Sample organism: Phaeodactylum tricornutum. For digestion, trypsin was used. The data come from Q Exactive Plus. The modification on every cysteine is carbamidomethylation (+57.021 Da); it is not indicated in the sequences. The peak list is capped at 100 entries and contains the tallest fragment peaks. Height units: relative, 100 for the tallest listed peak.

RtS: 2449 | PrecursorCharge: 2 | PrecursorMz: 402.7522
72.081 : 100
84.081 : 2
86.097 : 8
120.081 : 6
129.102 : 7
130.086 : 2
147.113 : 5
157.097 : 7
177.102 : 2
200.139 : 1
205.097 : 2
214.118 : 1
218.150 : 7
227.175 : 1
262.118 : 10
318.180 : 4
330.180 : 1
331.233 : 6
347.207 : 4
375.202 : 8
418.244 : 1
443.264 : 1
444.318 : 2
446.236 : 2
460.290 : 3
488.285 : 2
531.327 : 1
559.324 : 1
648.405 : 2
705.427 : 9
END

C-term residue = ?
Lysine, K.

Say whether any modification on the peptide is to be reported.
No modification to report.

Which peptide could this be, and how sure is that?
VGGFLLAK
Reliability: near certain, 99%
Other contenders: n/a

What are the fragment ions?
ion	m/z
imm V	72.081
imm K-NH3	84.081
imm L/I	86.097
imm F	120.081
a_2	129.102
y_1-NH3	130.086
y_1	147.113
b_2	157.097
internal GF-CO	177.102
y_2-H2O	200.139
internal GF	205.097
b_3	214.118
y_2	218.150
internal LL	227.175
internal GGF	262.118
internal GFL	318.180
y_3	331.233
internal GGFL	375.202
y_4	444.318
y_6	648.405
y_7	705.427

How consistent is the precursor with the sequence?
By calculation the m/z is 402.7525, which means an error of -0.8 ppm.